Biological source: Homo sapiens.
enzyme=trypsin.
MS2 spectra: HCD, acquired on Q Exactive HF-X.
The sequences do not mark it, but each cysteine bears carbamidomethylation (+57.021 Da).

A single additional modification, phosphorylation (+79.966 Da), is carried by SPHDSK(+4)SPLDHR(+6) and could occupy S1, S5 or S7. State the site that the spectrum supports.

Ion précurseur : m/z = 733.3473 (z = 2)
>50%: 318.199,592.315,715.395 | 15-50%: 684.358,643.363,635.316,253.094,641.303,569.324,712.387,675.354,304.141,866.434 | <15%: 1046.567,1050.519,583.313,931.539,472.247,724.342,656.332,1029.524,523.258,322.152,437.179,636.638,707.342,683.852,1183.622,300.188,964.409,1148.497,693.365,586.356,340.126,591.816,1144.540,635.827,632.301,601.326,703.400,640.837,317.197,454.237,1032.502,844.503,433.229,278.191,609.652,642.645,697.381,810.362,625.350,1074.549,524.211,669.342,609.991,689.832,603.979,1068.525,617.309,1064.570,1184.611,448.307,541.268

S7 accounts for b5 at 524.211, b6 at 656.332 and y6 at 810.362, which S5 cannot do. The fragment evidence, y10 2+ at 641.303, b6 at 656.332 and y8 at 1029.524, agrees with S7 but not with S1. The location is S7: SPHDSK(+4)S(ph)PLDHR(+6).

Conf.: 99%
Assigned peaks:
internal HD 253.094
y2-H2O 300.188
b3-H2O 304.141
y2 318.199
b3 322.152
internal HDS 340.126
y3 433.229
b4 437.179
internal HDSK(+4) 472.247
b5 524.211
y10-H3PO4 2+ 592.315
y5-H2O 625.350
y10-H2O 2+ 632.301
y11-H3PO4 2+ 640.837
y10 2+ 641.303
y5 643.363
b6 656.332
p-H3PO4 2+ 684.358
y11 2+ 689.832
y6-H3PO4 712.387
p-H2O 2+ 724.342
y6 810.362
y7-H3PO4 844.503
y8-H3PO4 931.539
y8 1029.524
y9-H3PO4 1046.567
b10-H3PO4 1050.519
y9 1144.540
b10 1148.497
y10-H3PO4 1183.622